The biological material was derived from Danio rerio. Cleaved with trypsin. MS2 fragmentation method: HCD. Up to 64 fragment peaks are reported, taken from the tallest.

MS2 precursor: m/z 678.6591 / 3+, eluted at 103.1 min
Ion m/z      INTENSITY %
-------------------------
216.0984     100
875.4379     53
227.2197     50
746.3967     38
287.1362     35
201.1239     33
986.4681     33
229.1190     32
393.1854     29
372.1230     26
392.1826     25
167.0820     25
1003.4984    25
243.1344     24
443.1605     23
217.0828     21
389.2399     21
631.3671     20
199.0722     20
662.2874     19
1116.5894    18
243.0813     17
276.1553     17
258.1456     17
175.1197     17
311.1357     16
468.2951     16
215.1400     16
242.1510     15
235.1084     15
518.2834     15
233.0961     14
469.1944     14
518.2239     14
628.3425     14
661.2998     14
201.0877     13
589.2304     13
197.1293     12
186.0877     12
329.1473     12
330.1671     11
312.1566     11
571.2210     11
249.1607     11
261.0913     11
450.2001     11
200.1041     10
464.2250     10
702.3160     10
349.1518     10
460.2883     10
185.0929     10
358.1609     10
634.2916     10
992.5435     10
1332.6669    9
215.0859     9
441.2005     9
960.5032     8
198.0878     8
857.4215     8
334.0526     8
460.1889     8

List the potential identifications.
EMEAQISELQEDLELEK (confident, 99%)

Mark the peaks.
a2 at 233.0961; b2-H2O at 243.0813; y2-H2O at 258.1456; b2 at 261.0913; y2 at 276.1553; EAQ-H2O internal at 311.1357; ISE-H2O internal at 312.1566; EAQ internal at 329.1473; ISE internal at 330.1671; EDL internal at 358.1609; b3-H2O at 372.1230; y3 at 389.2399; b4-H2O at 443.1605; MEAQ internal at 460.1889; y4 at 518.2834; b5-H2O at 571.2210; b5 at 589.2304; y5 at 631.3671; b6 at 702.3160; y6 at 746.3967; y7-H2O at 857.4215; y7 at 875.4379; y8-NH3 at 986.4681; y8 at 1003.4984; y9 at 1116.5894; y11 at 1332.6669